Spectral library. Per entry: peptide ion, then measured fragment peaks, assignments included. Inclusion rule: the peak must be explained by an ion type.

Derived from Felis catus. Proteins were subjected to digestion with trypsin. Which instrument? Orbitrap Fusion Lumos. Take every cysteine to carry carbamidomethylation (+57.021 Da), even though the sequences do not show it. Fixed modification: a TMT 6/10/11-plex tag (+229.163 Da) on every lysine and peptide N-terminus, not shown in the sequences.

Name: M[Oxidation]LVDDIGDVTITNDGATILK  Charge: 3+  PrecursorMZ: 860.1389
    [489.359, 100] y2
    [819.410, 76] b5
    [1104.542, 74] b8
    [376.275, 68] y1
    [703.490, 42] y4
    [1040.544, 39] b8-64
    [831.547, 36] y6
    [602.443, 35] y3
    [932.494, 35] b6
    [755.411, 29] b5-64
    [230.169, 27] cleaved tag
    [1161.665, 24] y9
    [1203.608, 22] b9
    [990.514, 17] b7 iso1
    [989.513, 17] b7
    [946.575, 16] y7
    [1286.646, 15] b10-18
    [1060.616, 15] y8
    [589.357, 14] b3
    [1304.653, 14] b10
    [187.143, 13] int TI-28
    [490.288, 10] b2
    [215.139, 10] int TI
    [1139.612, 9] b9-64
    [640.383, 9] b4-64
    [868.493, 8] b6-64
    [331.124, 8] int TND
    [704.383, 8] b4
    [201.123, 8] int VT
    [183.112, 7] int VT-18
    [774.523, 7] y5
    [925.517, 7] b7-64
    [230.077, 7] int ND
    [316.186, 6] int TIT
    [1144.644, 6] y9-17
    [813.535, 6] y6-18
    [1043.585, 6] y8-17
    [525.359, 5] b3-64
    [1417.731, 5] b11
    [286.138, 4] int DIG
    [197.128, 4] int TI-18
    [377.205, 4] b1
    [928.560, 4] y7-18
Estimated confidence: 99%

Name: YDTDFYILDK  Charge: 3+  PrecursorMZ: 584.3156
    [376.275, 100] y1
    [491.302, 93] y2
    [871.401, 88] b5
    [724.334, 87] b4
    [604.385, 74] y3
    [136.075, 73] imm Y
    [1034.464, 58] b6
    [230.170, 49] cleaved tag
    [120.080, 39] imm F
    [1006.468, 21] a6
    [843.404, 14] a5
    [717.468, 13] y4
    [508.260, 10] b2
    [699.458, 9] y4-18
    [1147.552, 8] b7
    [609.307, 7] b3
    [586.379, 5] y3-18
    [393.232, 4] b1
    [880.535, 4] y5
    [227.175, 4] int IL
Estimated confidence: 99%

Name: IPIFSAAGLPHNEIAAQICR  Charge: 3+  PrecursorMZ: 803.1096
    [230.170, 100] cleaved tag
    [1308.643, 99] y11
    [1074.533, 97] y9
    [986.584, 96] b8
    [343.254, 71] b1
    [315.259, 51] a1
    [1099.668, 50] b9
    [718.366, 46] y6
    [235.118, 38] int PH
    [831.452, 36] y7
    [960.492, 35] y8
    [654.827, 33] y11^2+
    [606.300, 31] y10^2+
    [553.390, 30] b3
    [110.071, 27] imm H
    [120.080, 25] imm F
    [1211.593, 22] y10
    [700.458, 22] b4
    [183.149, 20] int PI-28
    [207.123, 19] int PH-28
    [769.481, 19] b5-18
    [788.937, 17] b13^2+
    [1071.673, 16] a9
    [787.491, 15] b5
    [929.560, 14] b7
    [647.328, 14] y5
    [478.203, 13] int PHNE
    [175.119, 13] y1
    [1057.510, 13] y9-17
    [318.122, 11] y2-17
    [858.529, 11] b6
    [646.315, 11] y11-17^2+
    [591.287, 10] int PHNEI
    [252.109, 10] int HN
    [211.143, 9] int PI
    [349.162, 7] int PHN
    [448.233, 7] y3
    [445.244, 6] int PIFS
    [525.391, 6] a3
    [597.790, 6] y10-17^2+
    [101.070, 5] imm Q
    [133.043, 4] imm C(cam)
Estimated confidence: 99%